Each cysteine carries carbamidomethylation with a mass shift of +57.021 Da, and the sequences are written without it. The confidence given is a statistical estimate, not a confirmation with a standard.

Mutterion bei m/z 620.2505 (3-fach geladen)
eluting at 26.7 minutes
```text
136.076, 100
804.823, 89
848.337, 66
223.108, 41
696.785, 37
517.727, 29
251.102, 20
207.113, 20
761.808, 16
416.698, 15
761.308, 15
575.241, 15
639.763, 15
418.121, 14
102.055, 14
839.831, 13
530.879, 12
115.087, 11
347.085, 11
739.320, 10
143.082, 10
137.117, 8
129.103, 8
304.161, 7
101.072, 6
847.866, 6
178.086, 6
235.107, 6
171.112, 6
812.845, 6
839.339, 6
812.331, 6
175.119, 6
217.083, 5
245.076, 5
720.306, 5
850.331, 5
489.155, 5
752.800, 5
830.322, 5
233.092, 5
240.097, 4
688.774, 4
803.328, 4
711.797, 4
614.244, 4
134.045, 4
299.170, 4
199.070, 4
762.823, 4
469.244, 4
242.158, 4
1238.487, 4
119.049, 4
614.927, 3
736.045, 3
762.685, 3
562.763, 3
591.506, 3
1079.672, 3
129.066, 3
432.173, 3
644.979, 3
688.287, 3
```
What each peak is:
m/z 136.076: immonium Y
m/z 804.823: y13^2
m/z 848.337: y14^2
m/z 223.108: a2
m/z 696.785: y11^2
m/z 517.727: y8^2
m/z 251.102: b2
m/z 761.808: y12^2+i
m/z 416.698: y6^2
m/z 761.308: y12^2
m/z 575.241: y9^2
m/z 639.763: y10^2
m/z 102.055: immonium E
m/z 839.831: y14-NH3^2
m/z 304.161: y2
m/z 101.072: immonium Q
m/z 839.339: y14-H2O^2
m/z 175.119: y1
m/z 217.083: internal-SE
m/z 245.076: internal-ED
m/z 233.092: b2-H2O
m/z 614.244: p-H2O^3
m/z 199.070: internal-SE-H2O
Peptide call: YSSENEDSDQDREER - secure, 99%
Formula: C71H107N23O36; Theoretical neutral mass: 1857.7249 Da; Precursor mass error: +2.6 ppm; Intensity explained: 69%; Source protein: Ragulator complex protein LAMTOR1 (LAMTOR1, Q6IAA8); Residues the ladder does not order: S8-D9, Q10-E13

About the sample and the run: The sample material stems from Homo sapiens. Sample conditions: material: prostate tissue, FFPE radical prostatectomy; extract: whole cell protein extract, FASP digest; method: super-SILAC spike-in, SAX fractionation, Q Exactive. Dissociation method: HCD.